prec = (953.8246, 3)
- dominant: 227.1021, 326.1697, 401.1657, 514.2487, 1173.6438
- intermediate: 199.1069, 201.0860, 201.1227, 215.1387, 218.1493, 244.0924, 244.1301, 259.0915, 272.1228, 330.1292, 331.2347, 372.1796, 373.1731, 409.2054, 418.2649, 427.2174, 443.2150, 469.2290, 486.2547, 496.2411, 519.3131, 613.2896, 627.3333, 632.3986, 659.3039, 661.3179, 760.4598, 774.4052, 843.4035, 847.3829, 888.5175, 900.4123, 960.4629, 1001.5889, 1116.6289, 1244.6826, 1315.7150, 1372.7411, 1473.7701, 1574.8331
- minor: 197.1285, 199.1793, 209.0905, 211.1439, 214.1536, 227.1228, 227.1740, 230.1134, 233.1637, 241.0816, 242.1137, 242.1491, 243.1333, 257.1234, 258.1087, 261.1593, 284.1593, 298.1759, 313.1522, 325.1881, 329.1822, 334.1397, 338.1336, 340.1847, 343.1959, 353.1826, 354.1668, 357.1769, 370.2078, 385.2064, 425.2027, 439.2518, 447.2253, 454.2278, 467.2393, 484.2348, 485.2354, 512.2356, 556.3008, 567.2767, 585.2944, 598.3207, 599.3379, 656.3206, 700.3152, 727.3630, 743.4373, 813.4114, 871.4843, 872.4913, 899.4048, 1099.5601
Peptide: AAEEIIFGEPEVTTGAAGDLQQITSLAK
Probability correct: 99%
Alternative assignments: none found
PTMs: none
Elemental formula: C125H203N31O45
Precursor mass error: -1.0 ppm
Bonds covered: 21 of 27
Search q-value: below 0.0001
Annotated peaks: 401.17 b4 | 1173.64 y11 | 514.25 b5 | 227.10 internal EP | 326.17 internal PEV | 519.31 y5 | 1244.68 y12 | 486.25 a5 | 627.33 b6 | 272.12 b3 | 1372.74 y14 | 418.26 y4 | 259.09 internal EE | 218.15 y2 | 888.52 y8 | 760.46 y7 | 1001.59 y9 | 1116.63 y10 | 632.40 y6 | 1473.77 y15 | 1315.72 y13 | 1574.83 y16 | 960.46 b9 | 330.13 internal AEE | 199.11 internal EP-28 | 373.17 a4 | 774.41 b7 | 443.22 internal AEEI | 201.09 internal AE | 331.23 y3 | 427.22 internal PEVT | 496.24 b5-18 | 244.09 internal AGD | 215.14 internal IT | 201.12 y2-17 | 244.13 a3 | 599.34 a6 | 230.11 internal TGA | 243.13 internal EI | 261.16 internal IF | 485.24 internal DLQQ | 242.15 internal LQ | 334.14 internal FGE | 872.49 y8-17 iso1 | 241.08 internal EE-18 | 871.48 y8-17 | 257.12 internal QQ | 813.41 b8-18 | 325.19 internal QIT-18 | 743.44 y7-17 | 233.16 internal IF-28 | 447.23 internal IFGE | 197.13 internal IT-18 | 370.21 internal LQQ | 357.18 internal DLQ | 343.20 internal QIT | 209.09 internal EP-18 | 227.17 internal II | 199.18 internal II-28 | 214.15 internal LQ-28

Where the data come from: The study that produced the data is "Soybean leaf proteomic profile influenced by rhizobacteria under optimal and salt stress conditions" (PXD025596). The biological source of the sample is Glycine max. Soybean seeds were inoculated with the rhizobacteria Rhizobium sp. SL42, Hydrogenophaga sp. SL48, or both, with or without Bradyrhizobium japonicum, and grown under optimal or 150 mM NaCl conditions. Leaf proteomes were compared between inoculated and control plants to study growth promotion and salt stress responses. Enzymatic digestion was performed using trypsin. Spectrometer: Q Exactive HF.